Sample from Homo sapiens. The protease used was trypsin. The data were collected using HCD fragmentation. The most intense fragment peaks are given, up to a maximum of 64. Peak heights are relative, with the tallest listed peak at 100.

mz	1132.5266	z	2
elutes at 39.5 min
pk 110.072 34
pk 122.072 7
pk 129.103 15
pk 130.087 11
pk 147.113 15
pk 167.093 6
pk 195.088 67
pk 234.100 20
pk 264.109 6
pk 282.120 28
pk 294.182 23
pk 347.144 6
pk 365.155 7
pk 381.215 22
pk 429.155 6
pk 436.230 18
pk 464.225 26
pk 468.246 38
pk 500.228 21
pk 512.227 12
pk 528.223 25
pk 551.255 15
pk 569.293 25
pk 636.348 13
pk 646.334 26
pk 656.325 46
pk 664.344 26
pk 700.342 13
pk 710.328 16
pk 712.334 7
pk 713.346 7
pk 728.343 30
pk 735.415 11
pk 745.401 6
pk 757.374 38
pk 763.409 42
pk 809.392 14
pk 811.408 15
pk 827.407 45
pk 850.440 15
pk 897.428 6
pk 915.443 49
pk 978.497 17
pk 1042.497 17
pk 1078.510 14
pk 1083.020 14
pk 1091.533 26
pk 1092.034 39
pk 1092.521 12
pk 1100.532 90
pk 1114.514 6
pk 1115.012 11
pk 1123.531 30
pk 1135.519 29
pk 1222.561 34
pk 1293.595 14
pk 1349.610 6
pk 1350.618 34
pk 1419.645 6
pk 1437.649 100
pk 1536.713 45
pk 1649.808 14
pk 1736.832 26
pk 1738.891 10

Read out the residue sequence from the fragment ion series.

The precursor, m/z 1132.5266 with charge state 2+, has neutral mass 2263.039 Da.

Beginning at water plus a proton (19.018), read the y ions from the C-terminus:
y1 147.113: +128.095 = K
y2 294.182: +147.069 = F
y3 381.215: +87.033 = S
y4 468.246: +87.031 = S
y5 569.293: +101.047 = T
y6 656.325: +87.032 = S
y7 757.374: +101.049 = T
y9 915.443: +158.069 = a gap that fits A + S, or G + T (order open)
y10 1078.510: +163.067 = Y
y11 1135.519: +57.009 = G
y12 1222.561: +87.042 = S
y13 1293.595: +71.034 = A
y14 1350.618: +57.023 = G
y15 1437.649: +87.031 = S
y16 1536.713: +99.064 = V
y17 1649.808: +113.095 = L/I
y18 1736.832: +87.024 = S
From the last y ion to the intact peptide (MH+): 527.21 = an unresolved gap

b-ion ladder, read starting at the N-terminus, from a single proton (1.007):
b2 195.088: +194.081 = a gap that fits G + H (order open)
b3 282.120: +87.032 = S
b4 429.155: +147.035 = M(+15.99)
b5 528.223: +99.068 = V
b7 728.343: +200.120 = a gap that fits L/I + S, or T + V (order open)
b8 827.407: +99.064 = V
b 1042.497: +215.090 = a gap that fits N + T, or Q + S (order open)
b 1349.610: +307.113 = a gap that fits C(+57.02) + F (order open)

Combined: <194.081>SM[Oxidation]VSLVSGASGY<158.069>TSTSSFK. These steps give only the mass of each gap. Leu and Ile weigh the same, so both are written L.

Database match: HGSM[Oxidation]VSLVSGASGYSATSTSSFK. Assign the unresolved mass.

194.081 = HG (calculated 194.080)
158.069 = SA (calculated 158.069)
The peptide's calculated mass is 2263.043 Da.

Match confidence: almost certain
Assignments: 110.072 imm. H | 129.103 y1-H2O | 130.087 y1-NH3 | 147.113 y1 | 167.093 a2 | 195.088 b2 | 264.109 b3-H2O | 282.120 b3 | 294.182 y2 | 365.155 b4-CH4SO | 381.215 y3 | 429.155 b4 | 464.225 b5-CH4SO | 468.246 y4 | 500.228 a5 | 528.223 b5 | 551.255 b6-CH4SO | 569.293 y5 | 656.325 y6 | 664.344 b7-CH4SO | 700.342 a7 | 710.328 b7-H2O | 728.343 b7 | 757.374 y7 | 763.409 b8-CH4SO | 809.392 b8-H2O | 827.407 b8 | 850.440 b9-CH4SO | 897.428 y9-H2O | 915.443 y9 | 978.497 b11-CH4SO | 1042.497 b11 | 1078.510 y10 | 1100.532 prec-CH4SO^2 | 1123.531 prec-H2O^2 | 1135.519 y11 | 1222.561 y12 | 1293.595 y13 | 1349.610 b14 | 1350.618 y14 | 1419.645 y15-H2O | 1437.649 y15 | 1536.713 y16 | 1649.808 y17 | 1736.832 y18